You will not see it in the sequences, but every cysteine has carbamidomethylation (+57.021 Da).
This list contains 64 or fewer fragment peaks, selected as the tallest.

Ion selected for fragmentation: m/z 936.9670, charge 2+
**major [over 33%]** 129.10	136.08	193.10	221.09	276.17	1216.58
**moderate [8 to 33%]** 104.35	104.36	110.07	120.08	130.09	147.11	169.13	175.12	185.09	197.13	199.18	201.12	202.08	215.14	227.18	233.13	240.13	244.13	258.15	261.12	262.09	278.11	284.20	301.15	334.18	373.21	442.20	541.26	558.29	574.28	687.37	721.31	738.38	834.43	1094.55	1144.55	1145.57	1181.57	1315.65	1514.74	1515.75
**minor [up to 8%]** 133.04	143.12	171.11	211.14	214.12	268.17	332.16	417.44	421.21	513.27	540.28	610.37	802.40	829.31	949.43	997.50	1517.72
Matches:
1. SGLSNVVPVAIDSENDTR: fairly confident, 90%
Molecular formula: C77H129N23O31
Calculated monoisotopic mass: 1871.9225 Da
Explained intensity: 32%
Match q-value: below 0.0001
Source protein: NOL1/NOP2/sun family protein (L490_1982, A0ABR4RCX3)
Position in protein: 303-320
Species: Bordetella bronchiseptica
Residues the ladder does not order: S1-L3, S4-V6, P8-D12, S13-D16
Interpreted peaks: 175.12 y1, 276.17 y2, 721.31 y6, 1216.58 y11, 1315.65 y12, 258.15 b3, 558.29 b6, 240.13 b3-H2O, 442.20 b5-NH3, 540.28 b6-H2O, 541.26 b6-NH3, 268.17 int PVA, 284.20 int VAI, 301.15 int SNV

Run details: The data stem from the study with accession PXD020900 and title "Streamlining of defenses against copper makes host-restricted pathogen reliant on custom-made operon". The sample was sourced from Bordetella bronchiseptica. Sample conditions: material: cells; medium: Stainer-Scholte medium. Protease used: trypsin. Data acquired on Q Exactive.